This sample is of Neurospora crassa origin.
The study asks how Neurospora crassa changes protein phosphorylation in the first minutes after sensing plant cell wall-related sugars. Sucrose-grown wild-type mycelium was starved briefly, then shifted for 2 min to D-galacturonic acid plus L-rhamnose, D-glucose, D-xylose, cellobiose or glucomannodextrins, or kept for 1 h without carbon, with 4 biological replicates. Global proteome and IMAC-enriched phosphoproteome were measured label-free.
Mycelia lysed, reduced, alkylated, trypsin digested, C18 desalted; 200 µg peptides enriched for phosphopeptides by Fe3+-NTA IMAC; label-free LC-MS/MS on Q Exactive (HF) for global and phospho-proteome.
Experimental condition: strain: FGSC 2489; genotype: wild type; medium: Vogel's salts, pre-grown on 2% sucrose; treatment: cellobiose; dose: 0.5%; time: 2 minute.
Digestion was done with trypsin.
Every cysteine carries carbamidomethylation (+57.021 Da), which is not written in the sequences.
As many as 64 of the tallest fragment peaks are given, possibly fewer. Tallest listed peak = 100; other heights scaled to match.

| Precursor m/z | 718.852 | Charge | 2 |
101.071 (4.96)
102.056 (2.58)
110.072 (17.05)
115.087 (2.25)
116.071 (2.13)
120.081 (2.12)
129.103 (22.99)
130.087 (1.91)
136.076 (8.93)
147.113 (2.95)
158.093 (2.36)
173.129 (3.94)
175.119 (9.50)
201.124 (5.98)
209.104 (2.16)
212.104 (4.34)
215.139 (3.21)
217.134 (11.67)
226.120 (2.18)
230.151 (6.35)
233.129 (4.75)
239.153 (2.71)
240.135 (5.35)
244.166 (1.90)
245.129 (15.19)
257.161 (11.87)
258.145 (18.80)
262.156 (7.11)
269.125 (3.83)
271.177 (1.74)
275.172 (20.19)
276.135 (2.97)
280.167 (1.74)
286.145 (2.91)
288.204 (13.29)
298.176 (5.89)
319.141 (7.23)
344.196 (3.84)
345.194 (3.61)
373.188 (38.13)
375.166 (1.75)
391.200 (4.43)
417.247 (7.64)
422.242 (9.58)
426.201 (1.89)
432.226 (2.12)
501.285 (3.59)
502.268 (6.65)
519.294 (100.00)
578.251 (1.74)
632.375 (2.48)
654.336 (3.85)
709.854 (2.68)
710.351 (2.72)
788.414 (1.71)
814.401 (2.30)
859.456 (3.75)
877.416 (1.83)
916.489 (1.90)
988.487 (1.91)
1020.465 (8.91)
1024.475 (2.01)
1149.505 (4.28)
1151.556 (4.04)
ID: ERYEAE(+14.02)LDEIR - weak; else ERYEAELD(+14.02)EIR - very weak
The peaks do not settle the modification site.
Protein match: Ketol-acid reductoisomerase, mitochondrial (ilv-2, P38674); Position in protein: 372-382; Protein's organism: Neurospora crassa; Precursor neutral mass: 1435.689 Da
Fragment ions (first sequence): 102.056 (a1), 136.076 (imm(Y)), 158.093 (y1-NH3), 175.119 (y1), 269.125 (b2-NH3), 271.177 (y2-NH3), 288.204 (y2), 417.247 (y3), 578.251 (b4), 654.336 (y10++), 709.854 (parent-H2O++), 710.351 (parent-NH3++), 788.414 (y6), 859.456 (y7), 988.487 (y8), 1020.465 (b8), 1149.505 (b9), 1151.556 (y9)